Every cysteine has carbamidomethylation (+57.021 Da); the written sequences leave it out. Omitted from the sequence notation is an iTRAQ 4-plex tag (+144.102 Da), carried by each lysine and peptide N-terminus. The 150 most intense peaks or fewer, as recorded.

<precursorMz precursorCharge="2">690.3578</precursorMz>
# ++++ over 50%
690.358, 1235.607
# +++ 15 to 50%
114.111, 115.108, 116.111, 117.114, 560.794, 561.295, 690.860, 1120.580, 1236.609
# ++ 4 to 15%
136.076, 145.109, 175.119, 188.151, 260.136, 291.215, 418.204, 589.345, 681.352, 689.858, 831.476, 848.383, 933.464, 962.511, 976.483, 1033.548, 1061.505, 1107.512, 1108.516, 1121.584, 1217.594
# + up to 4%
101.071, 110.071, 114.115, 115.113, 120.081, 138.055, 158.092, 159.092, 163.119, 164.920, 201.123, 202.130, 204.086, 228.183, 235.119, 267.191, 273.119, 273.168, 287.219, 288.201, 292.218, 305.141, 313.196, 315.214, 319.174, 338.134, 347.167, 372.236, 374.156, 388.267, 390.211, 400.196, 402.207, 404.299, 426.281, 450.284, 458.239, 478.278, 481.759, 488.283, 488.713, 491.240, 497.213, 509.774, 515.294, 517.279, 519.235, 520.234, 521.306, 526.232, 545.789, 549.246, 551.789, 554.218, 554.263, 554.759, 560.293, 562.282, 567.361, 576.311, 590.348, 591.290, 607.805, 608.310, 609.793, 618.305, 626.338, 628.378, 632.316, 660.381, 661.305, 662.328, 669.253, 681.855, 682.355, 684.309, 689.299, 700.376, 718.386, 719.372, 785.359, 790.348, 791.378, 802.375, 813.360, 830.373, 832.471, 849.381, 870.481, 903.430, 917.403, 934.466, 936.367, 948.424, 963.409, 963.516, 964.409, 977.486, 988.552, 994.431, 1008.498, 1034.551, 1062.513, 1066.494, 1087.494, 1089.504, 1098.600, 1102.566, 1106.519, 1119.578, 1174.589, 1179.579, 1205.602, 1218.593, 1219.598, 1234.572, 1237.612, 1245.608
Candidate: DSAMLEYLK + a sodium ion in place of a proton (+21.982 Da) (site open) [probable, 90%]
From protein: Ezrin (Ezr, P26040) | Position in protein: 185-193
Peak identities: 291.215: y1 +K, 404.299: y2 +L, 567.361: y3 +Y, 718.386: y4 +E(+21.98), 831.476: y5 +L, 962.511: y6 +M, 481.759: y6^2, 1033.548: y7 +A, 517.279: y7^2, 1120.580: y8 +S, 560.794: y8^2, 260.136: b1 +D, 347.167: b2 +S, 418.204: b3 +A, 549.246: b4 +M, 662.328: b5 +L, 813.360: b6 +E(+21.98), 1089.504: b8 +YL, 700.376: y4-H2O, 1102.566: y8-H2O, 551.789: y8-H2O^2, 400.196: b3-H2O, 319.174: a2, 390.211: a3, 785.359: a6, 1061.505: a8, 681.352: precursor-H2O^2, 690.358: precursor^2, 136.076: Y immonium, 145.109: tag ion, 114.111: reporter ion, 114.115: reporter ion, 115.108: reporter ion, 115.113: reporter ion, 116.111: reporter ion, 117.114: reporter ion, 292.218: y1+i, 561.295: y8^2+i, 681.855: precursor-H2O^2+i, 682.355: precursor-H2O^2+2i, 690.860: precursor^2+i, 963.516: y6+i, 1034.551: y7+i, 1062.513: a8+i, 1121.584: y8+i

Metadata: Organism of origin: Mus musculus. Recorded for this sample: material: sperm; itraq mix: Cmtm4 knockout and wild type. Digestion enzyme: trypsin. What were the spectra measured on? Q Exactive.